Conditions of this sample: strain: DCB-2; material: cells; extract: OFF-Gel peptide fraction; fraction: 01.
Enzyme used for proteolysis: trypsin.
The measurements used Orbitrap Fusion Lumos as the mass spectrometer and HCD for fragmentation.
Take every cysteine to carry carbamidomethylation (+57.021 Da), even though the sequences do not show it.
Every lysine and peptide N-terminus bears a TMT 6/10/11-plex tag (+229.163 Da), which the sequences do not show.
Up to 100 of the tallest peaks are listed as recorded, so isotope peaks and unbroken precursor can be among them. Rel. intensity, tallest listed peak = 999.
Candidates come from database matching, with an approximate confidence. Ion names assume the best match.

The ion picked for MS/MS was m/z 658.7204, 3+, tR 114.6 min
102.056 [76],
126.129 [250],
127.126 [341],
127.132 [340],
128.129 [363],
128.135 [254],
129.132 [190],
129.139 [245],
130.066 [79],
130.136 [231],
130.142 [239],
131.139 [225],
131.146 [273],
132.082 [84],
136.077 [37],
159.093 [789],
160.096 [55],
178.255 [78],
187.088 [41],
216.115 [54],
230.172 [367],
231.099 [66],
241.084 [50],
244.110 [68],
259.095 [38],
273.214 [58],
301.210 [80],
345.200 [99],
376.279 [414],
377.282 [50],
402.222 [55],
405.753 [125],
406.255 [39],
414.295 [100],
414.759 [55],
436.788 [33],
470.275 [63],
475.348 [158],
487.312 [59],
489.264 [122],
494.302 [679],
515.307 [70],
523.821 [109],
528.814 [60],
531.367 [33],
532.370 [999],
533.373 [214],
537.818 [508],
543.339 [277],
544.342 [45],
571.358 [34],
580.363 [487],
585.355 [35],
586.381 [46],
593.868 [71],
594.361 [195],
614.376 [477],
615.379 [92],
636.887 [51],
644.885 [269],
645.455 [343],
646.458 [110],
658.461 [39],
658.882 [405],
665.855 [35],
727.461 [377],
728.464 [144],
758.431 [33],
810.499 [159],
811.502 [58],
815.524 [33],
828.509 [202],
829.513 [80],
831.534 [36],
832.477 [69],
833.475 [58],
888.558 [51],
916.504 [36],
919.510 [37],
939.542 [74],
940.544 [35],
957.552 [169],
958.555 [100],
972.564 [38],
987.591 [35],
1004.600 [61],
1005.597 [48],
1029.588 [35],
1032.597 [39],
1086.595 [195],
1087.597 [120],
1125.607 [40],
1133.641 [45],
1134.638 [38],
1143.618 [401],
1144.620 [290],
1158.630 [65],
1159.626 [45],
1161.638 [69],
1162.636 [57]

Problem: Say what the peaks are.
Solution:
376.28 → y1
475.35 → y2
532.37 → y3
645.46 → y4
831.53 → y5
888.56 → y6
301.21 → b1
414.30 → b2
543.34 → b3
614.38 → b4
727.46 → b5
828.51 → b6
957.55 → b7
1086.60 → b8
1143.62 → b9
810.50 → b6-H2O
939.54 → b7-H2O
1125.61 → b9-H2O
273.21 → a1
586.38 → a4
216.12 → int. GW-CO
231.10 → int. TE
241.08 → int. EE-H2O
244.11 → int. GW
259.10 → int. EE
102.06 → immonium E
159.09 → immonium W
230.17 → cleaved tag
126.13 → reporter
127.13 → reporter
127.13 → reporter
128.13 → reporter
128.14 → reporter
129.13 → reporter
129.14 → reporter
130.14 → reporter
130.14 → reporter
131.14 → reporter
131.15 → reporter
160.10 → immonium W M+1
377.28 → y1 M+1
533.37 → y3 M+1
544.34 → b3 M+1
615.38 → b4 M+1
646.46 → y4 M+1
728.46 → b5 M+1
811.50 → b6-H2O M+1
829.51 → b6 M+1
940.54 → b7-H2O M+1
958.56 → b7 M+1
1087.60 → b8 M+1
1144.62 → b9 M+1

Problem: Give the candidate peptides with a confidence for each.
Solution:
* AIEALTEEGWLGVK, secure, 99%

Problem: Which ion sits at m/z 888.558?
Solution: m/z 888.558 is y6: the last 6 residues (GWLGVK), charge 1+.